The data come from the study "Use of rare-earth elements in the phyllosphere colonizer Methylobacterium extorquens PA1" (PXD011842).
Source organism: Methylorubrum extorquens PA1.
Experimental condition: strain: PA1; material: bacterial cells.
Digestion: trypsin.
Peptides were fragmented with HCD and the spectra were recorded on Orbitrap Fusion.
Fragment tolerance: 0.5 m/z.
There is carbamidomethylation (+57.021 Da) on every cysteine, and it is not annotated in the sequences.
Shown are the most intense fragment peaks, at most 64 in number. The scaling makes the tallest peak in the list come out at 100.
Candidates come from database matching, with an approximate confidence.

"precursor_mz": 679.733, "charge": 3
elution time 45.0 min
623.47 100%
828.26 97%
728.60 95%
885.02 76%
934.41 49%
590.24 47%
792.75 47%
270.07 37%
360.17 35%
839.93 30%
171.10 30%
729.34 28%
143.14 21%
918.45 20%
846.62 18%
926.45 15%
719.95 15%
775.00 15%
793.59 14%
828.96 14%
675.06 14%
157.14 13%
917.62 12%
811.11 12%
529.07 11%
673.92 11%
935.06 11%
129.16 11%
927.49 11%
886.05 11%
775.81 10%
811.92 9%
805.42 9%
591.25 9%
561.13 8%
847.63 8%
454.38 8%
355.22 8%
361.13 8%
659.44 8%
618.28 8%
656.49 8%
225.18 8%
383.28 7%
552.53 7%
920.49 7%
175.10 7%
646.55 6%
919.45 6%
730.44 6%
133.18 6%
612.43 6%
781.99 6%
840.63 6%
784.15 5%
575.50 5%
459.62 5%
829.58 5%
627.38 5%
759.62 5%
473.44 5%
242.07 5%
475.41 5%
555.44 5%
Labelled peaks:
mz,ion
175.10,y1 +R
360.17,y3 +KG
475.41,y4 +D
917.62,y8
728.60,y13^2
792.75,y14^2 +K
828.26,y15^2 +A
590.24,y16^3 +L
934.41,y17^2 +V
623.47,y17^3
171.10,b2 +AV
270.07,b3 +V
383.28,b4 +L
454.38,b5 +A
561.13,b11^2
781.99,b15^2
839.93,b16^2 +D
157.14,y1-H2O
143.14,a2
242.07,a3
355.22,a4
673.92,p-H2O^3
361.13,y3 M+1
Peptide call: AVVLAKPGRIDLSLEDKGR (prob. 0.99)
Modified residues: none
Molecular formula: C89H157N27O27
Share of listed intensity explained: 60%
Bond coverage: 9 of 18
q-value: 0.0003
Measured neutral mass: 2036.177 Da